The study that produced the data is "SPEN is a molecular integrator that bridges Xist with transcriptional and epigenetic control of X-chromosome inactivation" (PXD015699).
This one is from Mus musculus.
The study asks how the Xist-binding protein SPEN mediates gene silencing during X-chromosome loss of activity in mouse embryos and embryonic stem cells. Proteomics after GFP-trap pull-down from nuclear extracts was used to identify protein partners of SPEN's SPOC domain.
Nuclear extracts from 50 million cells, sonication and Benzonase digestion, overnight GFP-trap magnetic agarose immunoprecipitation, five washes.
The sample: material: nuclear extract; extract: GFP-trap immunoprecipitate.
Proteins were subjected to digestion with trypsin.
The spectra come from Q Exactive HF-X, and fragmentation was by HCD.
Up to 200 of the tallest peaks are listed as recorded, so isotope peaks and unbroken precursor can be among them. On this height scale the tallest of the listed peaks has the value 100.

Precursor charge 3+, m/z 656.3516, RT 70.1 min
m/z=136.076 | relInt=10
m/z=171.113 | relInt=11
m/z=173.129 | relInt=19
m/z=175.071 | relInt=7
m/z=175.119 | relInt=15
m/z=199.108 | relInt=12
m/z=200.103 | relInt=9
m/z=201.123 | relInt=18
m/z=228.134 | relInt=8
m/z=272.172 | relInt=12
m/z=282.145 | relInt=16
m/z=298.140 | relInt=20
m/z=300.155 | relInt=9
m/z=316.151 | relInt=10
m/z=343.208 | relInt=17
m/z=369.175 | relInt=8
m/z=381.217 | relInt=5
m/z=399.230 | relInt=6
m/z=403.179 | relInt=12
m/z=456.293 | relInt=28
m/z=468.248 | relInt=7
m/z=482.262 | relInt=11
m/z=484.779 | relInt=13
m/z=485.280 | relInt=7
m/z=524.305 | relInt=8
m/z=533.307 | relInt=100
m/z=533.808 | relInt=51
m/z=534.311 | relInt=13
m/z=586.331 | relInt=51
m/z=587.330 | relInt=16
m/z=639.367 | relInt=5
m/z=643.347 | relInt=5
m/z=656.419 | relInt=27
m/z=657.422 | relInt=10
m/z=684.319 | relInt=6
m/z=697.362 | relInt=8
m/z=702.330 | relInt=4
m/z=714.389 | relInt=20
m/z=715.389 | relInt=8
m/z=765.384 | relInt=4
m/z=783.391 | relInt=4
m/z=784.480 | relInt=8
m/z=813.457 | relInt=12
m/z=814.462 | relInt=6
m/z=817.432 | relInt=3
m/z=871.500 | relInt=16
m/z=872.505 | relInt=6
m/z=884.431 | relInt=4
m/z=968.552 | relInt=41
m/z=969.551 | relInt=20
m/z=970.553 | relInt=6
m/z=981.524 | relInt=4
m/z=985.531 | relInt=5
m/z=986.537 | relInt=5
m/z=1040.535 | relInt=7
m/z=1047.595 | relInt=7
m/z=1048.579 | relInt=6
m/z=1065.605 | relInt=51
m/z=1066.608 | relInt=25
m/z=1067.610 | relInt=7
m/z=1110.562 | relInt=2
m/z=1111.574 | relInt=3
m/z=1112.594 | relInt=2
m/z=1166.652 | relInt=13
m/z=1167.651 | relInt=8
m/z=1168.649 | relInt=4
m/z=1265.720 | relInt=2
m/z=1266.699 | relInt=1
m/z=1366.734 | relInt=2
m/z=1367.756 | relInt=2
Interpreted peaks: 175.12: y1; 272.17: y2; 343.21: y3; 456.29: y4; 871.50: y8; 968.55: y9; 484.78: y9^2; 1065.61: y10; 533.31: y10^2; 1166.65: y11; 1265.72: y12; 316.15: b3; 403.18: b4; 702.33: b7; 1047.60: y10-H2O; 1048.58: y10-NH3; 524.31: y10-H2O^2; 298.14: b3-H2O; 684.32: b7-H2O; 783.39: b8-H2O; 884.43: b9-H2O; 175.07: a2; 171.11: int(PT-CO); 173.13: int(SI-CO); 199.11: int(PT); 201.12: int(SI); 282.15: int(PPS); 300.16: int(PTT); 485.28: y9^2+i; 533.81: y10^2+i; 534.31: y10^2+2i; 872.51: y8+i; 969.55: y9+i; 970.55: y9+2i; 1066.61: y10+i; 1067.61: y10+2i; 1167.65: y11+i; 1168.65: y11+2i
Potential peptides:
1. DSISPTTVTPPSQSLLAPR, probability 99%
Mods: none | Calculated mass: 1966.0371 Da | Explained intensity: 69% | Cleavages seen: 11 of 18 | Protein match: Methylcytosine dioxygenase TET2 (Tet2, Q4JK59) | Species: Mus musculus | Measured neutral mass: 1966.033 Da | Residues the ladder does not order: D1-I3, P5-T7, S12-L15